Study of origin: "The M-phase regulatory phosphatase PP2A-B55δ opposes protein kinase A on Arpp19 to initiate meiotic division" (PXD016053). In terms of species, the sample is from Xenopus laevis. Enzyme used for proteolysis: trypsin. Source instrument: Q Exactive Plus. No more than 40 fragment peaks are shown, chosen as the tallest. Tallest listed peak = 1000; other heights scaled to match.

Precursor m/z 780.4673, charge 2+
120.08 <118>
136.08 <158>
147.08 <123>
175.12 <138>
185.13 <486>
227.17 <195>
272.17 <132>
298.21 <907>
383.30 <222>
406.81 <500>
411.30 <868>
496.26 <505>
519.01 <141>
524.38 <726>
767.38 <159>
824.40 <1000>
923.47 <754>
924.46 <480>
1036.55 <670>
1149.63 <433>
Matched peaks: 175.12 = y1, 185.13 = b2, 227.17 = internal-LL, 272.17 = y2, 298.21 = b3, 383.30 = a4, 411.30 = b4, 496.26 = y4, 524.38 = b5, 767.38 = y7, 824.40 = y8, 923.47 = y9, 1036.55 = y10, 1149.63 = y11
Assignment: ALLLLLVGGVDHSPR
Probability: 99%
Error: +0.3 ppm | Bond coverage: 10 of 14 | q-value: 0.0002 | Residues whose order the peaks leave open: A1-L2, G9-D11, H12-S13